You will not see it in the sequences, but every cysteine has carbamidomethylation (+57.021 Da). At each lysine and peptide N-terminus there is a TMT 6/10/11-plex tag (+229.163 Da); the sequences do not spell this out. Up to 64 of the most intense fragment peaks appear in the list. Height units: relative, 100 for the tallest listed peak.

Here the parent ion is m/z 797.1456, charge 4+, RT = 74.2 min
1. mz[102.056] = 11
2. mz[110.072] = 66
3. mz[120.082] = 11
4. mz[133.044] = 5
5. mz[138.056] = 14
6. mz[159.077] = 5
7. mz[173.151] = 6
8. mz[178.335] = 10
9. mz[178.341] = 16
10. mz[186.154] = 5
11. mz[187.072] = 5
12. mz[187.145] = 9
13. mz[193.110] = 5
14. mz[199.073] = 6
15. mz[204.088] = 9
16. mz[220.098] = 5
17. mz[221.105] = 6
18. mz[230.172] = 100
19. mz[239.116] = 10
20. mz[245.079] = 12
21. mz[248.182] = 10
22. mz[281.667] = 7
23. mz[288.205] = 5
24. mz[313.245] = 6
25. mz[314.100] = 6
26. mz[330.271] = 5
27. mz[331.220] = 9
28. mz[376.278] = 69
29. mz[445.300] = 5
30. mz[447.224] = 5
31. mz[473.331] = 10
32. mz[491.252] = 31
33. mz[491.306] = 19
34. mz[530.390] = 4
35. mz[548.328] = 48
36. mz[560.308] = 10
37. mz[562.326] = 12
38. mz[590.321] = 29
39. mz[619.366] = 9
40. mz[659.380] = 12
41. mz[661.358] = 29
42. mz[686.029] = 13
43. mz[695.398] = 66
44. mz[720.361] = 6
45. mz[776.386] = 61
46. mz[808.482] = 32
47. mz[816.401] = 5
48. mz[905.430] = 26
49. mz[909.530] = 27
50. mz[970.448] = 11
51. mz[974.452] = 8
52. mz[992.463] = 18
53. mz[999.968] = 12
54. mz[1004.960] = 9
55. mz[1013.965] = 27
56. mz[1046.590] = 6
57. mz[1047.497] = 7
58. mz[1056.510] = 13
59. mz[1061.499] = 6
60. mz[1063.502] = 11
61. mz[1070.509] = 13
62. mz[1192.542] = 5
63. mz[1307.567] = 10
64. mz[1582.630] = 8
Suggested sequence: TCVADESAEN[+0.9840]CDKSLHTLFGDK, very strong, 98%
Modifications: deamidation on N10 | Mass error: -2.9 ppm | Backbone bonds with an ion: 20 of 21 | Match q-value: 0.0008 | Source protein: Albumin (ALB, P02768) | Protein positions: 76-97
Peaks accounted for:
ion	m/z
immonium E	102.056
immonium H	110.072
immonium F	120.082
immonium C(cam)	133.044
internal SA	159.077
internal AD	187.072
internal HT-H2O	221.105
intact tag	230.172
internal HT	239.116
internal DE	245.079
b1	331.220
y1	376.278
internal KS	445.300
b2	491.252
y2	491.306
y3	548.328
a3	562.326
b3	590.321
b4	661.358
y4	695.398
internal CDKS	720.361
b5	776.386
y5	808.482
b6	905.430
y6	909.530
b13++	970.448
b7-H2O	974.452
b7	992.463
b14-H2O++	1004.960
b14++	1013.965
y7	1046.590
b15-H2O++	1061.499
b8	1063.502
b15++	1070.509
b9	1192.542
b10	1307.567
b12	1582.630

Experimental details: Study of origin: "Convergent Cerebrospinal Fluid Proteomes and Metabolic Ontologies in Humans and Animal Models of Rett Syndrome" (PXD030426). Species listed for the study: Homo sapiens and Rattus norvegicus. Proteins were digested with trypsin. Which instrument and fragmentation? Orbitrap Fusion Lumos and HCD.